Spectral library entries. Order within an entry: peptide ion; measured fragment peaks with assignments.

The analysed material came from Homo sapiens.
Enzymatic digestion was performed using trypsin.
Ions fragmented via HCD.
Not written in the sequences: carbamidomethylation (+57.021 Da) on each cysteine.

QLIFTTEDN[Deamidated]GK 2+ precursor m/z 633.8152
101.071=0.111 a1
120.081=0.886 imm F
129.066=0.127
129.102=0.239 y1-H2O
130.086=0.152 y1-NH3
141.066=0.066
147.113=0.189 y1
169.134=0.064
186.124=0.071 y2-H2O
187.108=0.090 y2-NH3
196.145=0.450
197.129=0.455
204.134=0.468 y2
213.160=0.082
214.155=0.820 a2
219.150=0.225
221.129=0.065 int FT-CO
224.139=0.567 b2-H2O
225.123=0.130 b2-NH3
233.165=0.066
242.150=0.472 b2
249.123=0.081 int FT
310.212=0.110
319.162=0.244 y3
337.223=0.190 b3-H2O
338.206=0.198 b3-NH3
355.234=0.217 b3
389.150=0.091
434.189=0.232 y4
563.230=0.185 y5
624.809=0.499 parent-H2O^2
664.278=0.504 y6
695.835=0.178
696.335=0.193
747.321=0.065 y7-H2O
765.326=0.747 y7
894.380=0.121 y8-H2O
912.394=1.000 y8
1025.479=0.715 y9
1045.490=0.104 b9-H2O
Estimated probability: 99%

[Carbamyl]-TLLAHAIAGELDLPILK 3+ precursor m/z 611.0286
123.081=0.154
147.112=0.084 y1
169.086=0.097
179.107=0.071
181.123=0.079
183.150=0.078 int LP-CO
187.145=0.082 y3^2
188.438=0.067
209.103=0.132 int AH
211.144=0.081 int LP
240.134=0.194 b2-H2O
258.108=0.107 int AGE
258.144=0.098 b2
260.197=0.172 y2
268.574=0.070
324.226=0.110 int LPI
326.170=0.087 int DLP
352.338=0.097
355.070=0.137
356.067=0.100
364.491=0.083
439.256=0.138 int LDLP
470.333=1.000 y4
503.539=0.091
506.308=0.104
537.904=0.091
579.323=0.326 b5
583.419=0.363 y5
590.330=0.088
593.325=0.122
650.362=0.767 b6
698.439=0.777 y6
763.439=0.539 b7
811.522=0.437 y7
834.486=0.273 b8
891.503=0.287 b9
997.593=0.126 y9
1020.539=0.365 b10
1068.627=0.270 y10
1117.649=0.107
Estimated probability: 99%

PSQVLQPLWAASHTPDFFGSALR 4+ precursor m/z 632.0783
101.071=0.392 imm Q
102.055=0.127
110.072=0.384 imm H
120.081=1.000 imm F
130.065=0.348
136.076=0.275
158.093=0.071 y1-NH3
159.092=0.816 imm W
170.061=0.069
175.119=0.504 y1
183.149=0.425 int PL-CO
185.092=0.064 b2
192.615=0.066
211.144=0.153 int PL
213.086=0.121 int PD
215.102=0.075
216.099=0.150 int SQ
225.098=0.194 int SH
239.114=0.069 int HT
258.123=0.064 int WA
263.155=0.176
295.140=0.289 b3-H2O
313.150=0.635 b3
327.182=0.120
384.224=0.179 a4
412.219=0.643 b4
497.309=0.067 a5
503.293=0.512 y5
519.270=0.139
525.307=0.293 b5
542.331=0.068
615.308=0.203 y11-H2O^2
650.362=0.244 y6
653.360=0.518 b6
730.358=0.155 y14-NH3^2
797.429=0.451 y7
912.448=0.065 y8
1009.513=0.894 y9
1066.524=0.066
1110.560=0.256 y10
Estimated probability: 99%